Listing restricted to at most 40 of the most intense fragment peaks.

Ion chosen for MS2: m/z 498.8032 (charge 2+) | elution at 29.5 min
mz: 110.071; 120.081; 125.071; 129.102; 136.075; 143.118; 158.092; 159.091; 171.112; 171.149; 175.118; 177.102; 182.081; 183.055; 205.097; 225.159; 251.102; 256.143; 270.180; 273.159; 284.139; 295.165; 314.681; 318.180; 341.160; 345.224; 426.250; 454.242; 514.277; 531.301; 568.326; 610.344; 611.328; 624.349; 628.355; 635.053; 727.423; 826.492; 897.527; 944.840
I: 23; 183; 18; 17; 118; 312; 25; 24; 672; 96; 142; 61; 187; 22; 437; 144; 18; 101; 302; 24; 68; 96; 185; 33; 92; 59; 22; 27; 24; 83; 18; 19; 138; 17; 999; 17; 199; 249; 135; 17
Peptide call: VAVVPWGLR
Reliability: 0.99
Theoretical neutral mass: 995.5916 Da
Precursor mass error: +0.2 ppm
Explained intensity: 71%
Measured neutral mass: 995.592 Da
Peak identities: [(143.118, "a2+"), (158.092, "y1-NH3+"), (159.091, "imm(W)"), (171.112, "b2+"), (175.118, "y1+"), (256.143, "internal PW-CO"), (270.180, "b3+"), (284.139, "internal PW"), (314.681, "y5++"), (341.160, "internal PWG"), (345.224, "y3+"), (454.242, "internal PWGL"), (514.277, "y4-NH3+"), (531.301, "y4+"), (611.328, "y5-NH3+"), (628.355, "y5+"), (727.423, "y6+"), (826.492, "y7+"), (897.527, "y8+")]

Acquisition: The sample is from Homo sapiens. Sample conditions: method: PRM, Q Exactive, gel band 75-150 kDa; material: recombinant human full-length alpha-Klotho protein (control). Fragmented using HCD.